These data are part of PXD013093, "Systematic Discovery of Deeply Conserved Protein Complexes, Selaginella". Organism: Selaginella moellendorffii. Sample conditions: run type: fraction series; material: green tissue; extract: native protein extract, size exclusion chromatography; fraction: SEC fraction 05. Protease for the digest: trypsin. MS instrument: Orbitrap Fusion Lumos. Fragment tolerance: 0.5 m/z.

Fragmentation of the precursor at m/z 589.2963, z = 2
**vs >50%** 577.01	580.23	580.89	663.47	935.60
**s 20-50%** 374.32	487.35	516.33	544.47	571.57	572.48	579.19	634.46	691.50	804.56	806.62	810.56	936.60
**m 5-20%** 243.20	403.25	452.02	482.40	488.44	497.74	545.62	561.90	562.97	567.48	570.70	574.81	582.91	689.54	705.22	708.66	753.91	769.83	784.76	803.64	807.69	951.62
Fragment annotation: 374.32 (y3 +AQR) | 544.47 (y5 +GL) | 691.50 (y6 +F) | 806.62 (y7 +D) | 935.60 (y8 +E) | 243.20 (b2 +LE) | 634.46 (b5 +EDF) | 804.56 (b7 +GL) | 487.35 (b4 or y4) | 580.23 (p-H2O 2+) | 545.62 (y5 M+1) | 807.69 (y7 M+1) | 936.60 (y8 M+1)
Assignment: LEEDFGLAQR
Reliability: 99%
Modifications: none
Calculated mass: 1176.5775 Da
Precursor mass error: +0.5 ppm
Explained intensity: 44%
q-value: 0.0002
Precursor neutral mass: 1176.578 Da